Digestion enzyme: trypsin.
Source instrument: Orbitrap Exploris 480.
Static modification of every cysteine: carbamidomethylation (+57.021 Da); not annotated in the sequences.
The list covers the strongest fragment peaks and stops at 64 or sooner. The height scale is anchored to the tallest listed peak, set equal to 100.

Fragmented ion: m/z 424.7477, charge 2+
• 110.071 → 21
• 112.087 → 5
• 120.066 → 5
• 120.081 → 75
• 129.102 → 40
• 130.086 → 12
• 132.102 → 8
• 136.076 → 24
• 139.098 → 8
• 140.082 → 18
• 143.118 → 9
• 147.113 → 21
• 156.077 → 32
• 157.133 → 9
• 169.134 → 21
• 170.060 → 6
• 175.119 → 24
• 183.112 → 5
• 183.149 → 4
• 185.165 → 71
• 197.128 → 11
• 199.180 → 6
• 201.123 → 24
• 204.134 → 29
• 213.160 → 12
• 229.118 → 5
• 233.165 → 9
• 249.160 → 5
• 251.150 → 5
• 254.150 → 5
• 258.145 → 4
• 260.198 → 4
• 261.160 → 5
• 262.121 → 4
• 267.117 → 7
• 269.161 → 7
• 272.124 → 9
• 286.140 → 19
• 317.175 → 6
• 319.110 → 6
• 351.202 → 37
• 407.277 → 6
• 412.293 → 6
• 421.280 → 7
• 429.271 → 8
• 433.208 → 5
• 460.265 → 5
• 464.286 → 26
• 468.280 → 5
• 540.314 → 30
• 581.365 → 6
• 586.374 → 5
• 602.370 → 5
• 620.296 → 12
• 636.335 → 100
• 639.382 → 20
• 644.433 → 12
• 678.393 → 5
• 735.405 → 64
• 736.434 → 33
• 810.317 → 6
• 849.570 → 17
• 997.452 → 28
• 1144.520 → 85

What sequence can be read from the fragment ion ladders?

The precursor at m/z 424.7477 with charge 2+ has a neutral mass of 847.481 Da.

Start at 19.018 (water plus a proton) and follow the y series from the C-terminus:
y1 147.113: +128.095 = K
y2 204.134: +57.021 = G
y3 351.202: +147.068 = F
y4 464.286: +113.084 = L/I
y6 636.335: +172.049 = a mass that would fit D + G
y7 735.405: +99.070 = V
Subtracting the last y ion from MH+: 113.08 = L/I

Partial sequence: LV[172.049 Da]LFGK. Read L as L or I.

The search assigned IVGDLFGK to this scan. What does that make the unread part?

GD weighs 172.048, for the gap of 172.049.
Calculated mass 847.480 Da; observed 847.481 Da.

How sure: 0.99
Assigned peaks: 636.335 is y(6), 120.081 is F immonium, 185.165 is a(2), 735.405 is y(7), 129.102 is y(1)-H2O, 351.202 is y(3), 204.134 is y(2), 464.286 is y(4), 147.113 is y(1), 286.140 is internal GDL, 130.086 is y(1)-NH3, 213.160 is b(2), 272.124 is internal VGD, 433.208 is internal GDLF